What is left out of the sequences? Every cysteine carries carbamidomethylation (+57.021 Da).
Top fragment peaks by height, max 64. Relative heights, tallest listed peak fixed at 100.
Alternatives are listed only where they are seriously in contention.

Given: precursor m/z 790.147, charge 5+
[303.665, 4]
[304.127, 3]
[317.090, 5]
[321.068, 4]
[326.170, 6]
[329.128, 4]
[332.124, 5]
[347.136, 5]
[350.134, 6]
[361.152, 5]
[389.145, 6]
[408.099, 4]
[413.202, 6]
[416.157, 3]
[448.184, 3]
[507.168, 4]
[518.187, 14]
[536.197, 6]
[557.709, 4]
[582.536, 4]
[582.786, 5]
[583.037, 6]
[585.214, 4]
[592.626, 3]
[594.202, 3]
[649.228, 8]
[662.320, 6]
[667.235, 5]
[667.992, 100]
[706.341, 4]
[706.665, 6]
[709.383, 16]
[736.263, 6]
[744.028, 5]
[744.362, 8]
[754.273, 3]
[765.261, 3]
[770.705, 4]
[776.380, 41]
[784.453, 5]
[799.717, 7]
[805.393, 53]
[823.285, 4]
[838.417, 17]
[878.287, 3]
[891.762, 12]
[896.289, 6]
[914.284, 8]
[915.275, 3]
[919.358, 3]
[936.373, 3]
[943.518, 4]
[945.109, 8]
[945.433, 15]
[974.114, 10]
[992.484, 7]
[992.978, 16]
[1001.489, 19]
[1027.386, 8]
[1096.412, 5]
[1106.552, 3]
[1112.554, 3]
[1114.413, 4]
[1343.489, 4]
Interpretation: EGYGEMSCISCCVSPLDPENEDRRHNLQYFGAR
Certainty: firm, 99%
Calculated mass: 3945.6927 Da
Intensity explained: 79%
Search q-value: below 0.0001
Organism: Streptococcus mutans
Precursor neutral mass: 3945.699 Da
Assignments: internal-CC at 321.07, internal-PLD at 326.17, internal-CVS-H2O at 329.13, b3-H2O at 332.12, internal-CVS at 347.14, b3 at 350.13, internal-SCI at 361.15, b4-H2O at 389.15, internal-SCC at 408.10, internal-SPLD at 413.20, internal-SCIS at 448.18, internal-SCCV at 507.17, b5-H2O at 518.19, b5 at 536.20, internal-PENED at 585.21, y14^3 at 592.63, b6-H2O at 649.23, b6 at 667.24, y16^3 at 667.99, y17^3 at 706.34, y11^2 at 709.38, b7-H2O at 736.26, y18^3 at 744.03, y18^3+i at 744.36, b7 at 754.27, y19^3 at 776.38, y20^3 at 805.39, y21^3 at 838.42, y22^3 at 891.76, b8-H2O at 896.29, y23^3 at 945.11, y24^3 at 974.11, y16-H2O^2 at 992.48, y16-NH3^2 at 992.98, y16^2 at 1001.49, b9 at 1027.39, b10-H2O at 1096.41, y18-H2O^2 at 1106.55, b10 at 1114.41

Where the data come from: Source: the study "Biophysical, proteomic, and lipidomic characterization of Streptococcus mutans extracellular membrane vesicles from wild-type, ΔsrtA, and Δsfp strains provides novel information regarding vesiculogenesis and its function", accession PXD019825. The specimen is from Streptococcus mutans serotype C. Sample details: material: cytoplasmic membrane; medium: Terleckyj defined medium; genotype: wild type. Proteins were digested with trypsin. Mass spectrometer used: Q Exactive HF.